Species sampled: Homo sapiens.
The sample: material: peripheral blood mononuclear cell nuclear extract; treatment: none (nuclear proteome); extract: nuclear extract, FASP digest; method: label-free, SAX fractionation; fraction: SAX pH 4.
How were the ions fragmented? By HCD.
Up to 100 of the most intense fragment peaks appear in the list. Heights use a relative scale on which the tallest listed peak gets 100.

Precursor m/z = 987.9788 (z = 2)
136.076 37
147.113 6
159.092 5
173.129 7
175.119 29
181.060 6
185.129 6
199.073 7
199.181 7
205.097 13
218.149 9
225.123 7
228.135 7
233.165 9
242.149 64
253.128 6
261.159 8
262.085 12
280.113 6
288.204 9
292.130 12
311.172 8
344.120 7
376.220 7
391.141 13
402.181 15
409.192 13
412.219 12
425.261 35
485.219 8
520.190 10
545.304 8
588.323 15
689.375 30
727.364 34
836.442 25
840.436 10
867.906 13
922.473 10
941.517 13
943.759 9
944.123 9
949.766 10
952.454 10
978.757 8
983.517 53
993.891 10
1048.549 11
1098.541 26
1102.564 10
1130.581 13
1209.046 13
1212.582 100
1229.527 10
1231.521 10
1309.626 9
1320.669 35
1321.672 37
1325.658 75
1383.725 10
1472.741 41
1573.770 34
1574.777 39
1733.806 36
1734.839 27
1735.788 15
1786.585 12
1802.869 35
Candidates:
#1 LQC(cam)TFINDFFTYHIR - 99%
Modified residues: carbamidomethylation on C3 | Mass error: -1.4 ppm | Share of listed intensity explained: 56% | Cleavages seen: 13 of 14 | Organism: Homo sapiens | Precursor neutral mass: 1973.943 Da
Fragment matches:
imm(Y) 136.08
y1+ 175.12
b2-NH3+ 225.12
int(IN) 228.14
int(FI-CO) 233.17
b2+ 242.15
int(FI) 261.16
int(C(cam)T) 262.09
y2+ 288.20
b3+ 402.18
y3+ 425.26
b4-H2O+ 485.22
y4+ 588.32
y5+ 689.38
y6+ 836.44
y7+ 983.52
y8+ 1098.54
y9+ 1212.58
y10+ 1325.66
y11+ 1472.74
y12+ 1573.77
y12+ 13C 1574.78
y13+ 1733.81